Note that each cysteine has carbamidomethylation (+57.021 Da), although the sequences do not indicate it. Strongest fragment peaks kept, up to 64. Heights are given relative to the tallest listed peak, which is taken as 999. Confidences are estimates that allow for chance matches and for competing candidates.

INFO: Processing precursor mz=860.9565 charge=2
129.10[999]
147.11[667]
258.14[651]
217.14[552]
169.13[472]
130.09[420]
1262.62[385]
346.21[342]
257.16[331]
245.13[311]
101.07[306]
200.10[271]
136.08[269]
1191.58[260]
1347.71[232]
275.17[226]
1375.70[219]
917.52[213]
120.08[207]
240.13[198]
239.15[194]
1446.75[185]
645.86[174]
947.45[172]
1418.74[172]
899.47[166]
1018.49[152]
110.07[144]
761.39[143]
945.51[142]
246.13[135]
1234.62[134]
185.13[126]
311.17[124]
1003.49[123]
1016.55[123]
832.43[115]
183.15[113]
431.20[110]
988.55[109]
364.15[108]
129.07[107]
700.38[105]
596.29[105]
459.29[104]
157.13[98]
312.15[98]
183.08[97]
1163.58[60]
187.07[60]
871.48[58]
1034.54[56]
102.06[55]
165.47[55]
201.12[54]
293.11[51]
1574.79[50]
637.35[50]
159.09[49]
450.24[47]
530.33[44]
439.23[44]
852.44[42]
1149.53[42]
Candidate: IMADIRAQYEALAQK (confidence 99%)
Chemical formula: C75H125N21O23S; Theoretical neutral mass: 1719.8978 Da; Precursor error: +0.4 ppm; Matched intensity: 70%; Bond coverage: 9 of 14; Species: Mus musculus; Precursor neutral mass: 1719.898 Da
Peak identities: 129.10 [y1-H2O+], 147.11 [y1+], 258.14 [y2-NH3+], 217.14 [a2+], 130.09 [y1-NH3+], 1262.62 [b11+], 346.21 [y3+], 257.16 [y2-H2O+], 245.13 [b2+], 101.07 [imm Q], 200.10 [int. AQ], 136.08 [imm Y], 1191.58 [b10+], 1347.71 [a12+], 275.17 [y2+], 1375.70 [b12+], 1446.75 [b13+], 645.86 [y11++], 899.47 [b8+], 1234.62 [a11+], 185.13 [int. AL], 431.20 [b4+], 364.15 [int. YEA], 700.38 [b6+], 596.29 [b10++], 459.29 [y4+], 157.13 [int. AL-CO], 1163.58 [a10+], 187.07 [int. AD], 871.48 [a8+], 102.06 [imm E], 293.11 [int. YE], 1574.79 [b14+], 637.35 [y11-NH3++], 450.24 [b8++], 530.33 [y5+], 852.44 [precursor-NH3++]

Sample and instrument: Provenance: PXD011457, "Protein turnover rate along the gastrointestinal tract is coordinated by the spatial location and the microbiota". Derived from Mus musculus. Conditions of this sample: fraction: SAX fraction pH 3. Digested with trypsin. Fragmented using HCD.